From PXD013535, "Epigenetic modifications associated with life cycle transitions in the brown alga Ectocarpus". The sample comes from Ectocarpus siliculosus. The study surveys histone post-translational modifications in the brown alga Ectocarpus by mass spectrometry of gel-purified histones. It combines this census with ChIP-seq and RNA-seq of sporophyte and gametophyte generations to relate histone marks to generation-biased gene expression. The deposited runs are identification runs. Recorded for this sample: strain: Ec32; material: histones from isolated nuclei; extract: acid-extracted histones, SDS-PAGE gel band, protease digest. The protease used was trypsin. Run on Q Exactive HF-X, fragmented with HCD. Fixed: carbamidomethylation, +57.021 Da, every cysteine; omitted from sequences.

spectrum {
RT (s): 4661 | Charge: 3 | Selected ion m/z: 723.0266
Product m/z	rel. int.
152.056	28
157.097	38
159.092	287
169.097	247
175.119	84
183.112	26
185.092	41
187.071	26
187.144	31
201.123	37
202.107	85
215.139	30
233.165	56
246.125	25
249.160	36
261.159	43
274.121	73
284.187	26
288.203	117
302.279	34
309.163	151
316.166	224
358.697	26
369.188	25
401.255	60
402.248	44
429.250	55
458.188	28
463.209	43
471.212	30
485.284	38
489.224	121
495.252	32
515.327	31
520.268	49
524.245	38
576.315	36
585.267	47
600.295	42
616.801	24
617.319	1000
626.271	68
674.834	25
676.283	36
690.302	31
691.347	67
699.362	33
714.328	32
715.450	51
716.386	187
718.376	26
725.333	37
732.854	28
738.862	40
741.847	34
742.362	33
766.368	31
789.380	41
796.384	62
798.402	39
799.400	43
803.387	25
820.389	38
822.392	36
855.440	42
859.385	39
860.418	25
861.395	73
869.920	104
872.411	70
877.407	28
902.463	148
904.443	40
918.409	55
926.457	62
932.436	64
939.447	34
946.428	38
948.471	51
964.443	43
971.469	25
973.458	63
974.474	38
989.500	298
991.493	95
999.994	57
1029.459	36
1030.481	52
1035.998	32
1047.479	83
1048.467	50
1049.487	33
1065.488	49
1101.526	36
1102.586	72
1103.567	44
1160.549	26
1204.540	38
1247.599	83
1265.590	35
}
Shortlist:
1. PAFLFDEGSTISWVPCGRK (confidence 99%)
Precursor mass error: +0.5 ppm
Matched intensity: 62%
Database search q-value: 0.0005
Organism: Ectocarpus siliculosus
Peptide ends: one end was not made by the enzyme
Peaks accounted for:
mz,ion
159.092,Imm-W
169.097,b2
183.112,internal-IS-H2O
187.071,internal-EG
187.144,internal-TI-CO
201.123,internal-IS
215.139,internal-TI
233.165,internal-FL-CO
246.125,internal-SW-CO
261.159,internal-FL
274.121,internal-SW
309.163,y5(2+)
316.166,b3
358.697,y6(2+)
401.255,a4
429.250,b4
471.212,internal-PCGR
495.252,y8(2+)
520.268,y4
576.315,b5
600.295,y5-NH3
617.319,y5
691.347,b6
699.362,y6-NH3
716.386,y6
738.862,y13(2+)
796.384,y14(2+)
820.389,b7
861.395,y15-NH3(2+)
869.920,y15(2+)
877.407,b8
902.463,y7
926.457,y16(2+)
946.428,b9-H2O
964.443,b9
989.500,y8
999.994,y17(2+)
1047.479,b10-H2O
1065.488,b10
1102.586,y9
1247.599,b12-H2O